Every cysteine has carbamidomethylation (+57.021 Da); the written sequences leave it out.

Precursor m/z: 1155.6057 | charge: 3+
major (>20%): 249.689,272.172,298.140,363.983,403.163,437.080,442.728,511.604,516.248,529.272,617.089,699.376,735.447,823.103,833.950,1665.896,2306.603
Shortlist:
- ICELLPEAAINEVYLAPLLQCLIEGLGAEPR, toss-up
Observed mass: 3463.795 Da
Assigned peaks: 272.17 [y2 +PR]; 529.27 [y5 +GAE]; 699.38 [y7 +GL]; 1665.90 [y15]; 403.16 [b3 +ICE]; 516.25 [b4 +L]; 298.14 [int(PEA)]

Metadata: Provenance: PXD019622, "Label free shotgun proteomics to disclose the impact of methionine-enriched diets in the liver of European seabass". Species: Dicentrarchus labrax. Recorded for this sample: material: liver; time: 85 days of feeding. enzyme=trypsin. Note that the instrument was Q Exactive.